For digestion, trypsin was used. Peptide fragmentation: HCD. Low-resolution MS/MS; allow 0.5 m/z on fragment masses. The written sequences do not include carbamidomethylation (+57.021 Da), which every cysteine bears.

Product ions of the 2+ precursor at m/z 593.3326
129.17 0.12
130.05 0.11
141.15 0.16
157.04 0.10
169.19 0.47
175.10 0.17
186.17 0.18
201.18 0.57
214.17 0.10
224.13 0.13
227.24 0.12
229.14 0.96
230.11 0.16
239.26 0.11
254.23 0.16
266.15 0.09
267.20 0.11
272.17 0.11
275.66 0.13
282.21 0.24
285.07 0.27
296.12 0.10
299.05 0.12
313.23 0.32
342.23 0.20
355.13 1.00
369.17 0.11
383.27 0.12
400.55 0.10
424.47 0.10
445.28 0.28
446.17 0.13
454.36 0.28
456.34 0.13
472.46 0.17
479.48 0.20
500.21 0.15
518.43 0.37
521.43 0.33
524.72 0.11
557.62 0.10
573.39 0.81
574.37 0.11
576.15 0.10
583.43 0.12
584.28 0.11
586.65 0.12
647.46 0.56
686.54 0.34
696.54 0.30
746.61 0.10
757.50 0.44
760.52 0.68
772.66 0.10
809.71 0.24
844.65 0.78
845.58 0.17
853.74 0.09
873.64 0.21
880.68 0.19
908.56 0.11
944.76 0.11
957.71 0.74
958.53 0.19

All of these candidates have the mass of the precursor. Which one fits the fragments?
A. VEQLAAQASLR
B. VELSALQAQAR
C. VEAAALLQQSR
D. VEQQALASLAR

It is B, VELSALQAQAR. The matched b and y ions number 6 for A, 11 for B, 5 for C and 5 for D.

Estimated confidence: 99%
Assigned peaks:
175.10 → y1+
201.18 → a2+
229.14 → b2+
342.23 → b3+
445.28 → y4+
479.48 → y9++
573.39 → y5+
574.37 → y5+ M+1
686.54 → y6+
757.50 → y7+
844.65 → y8+
845.58 → y8+ M+1
957.71 → y9+
958.53 → y9+ M+1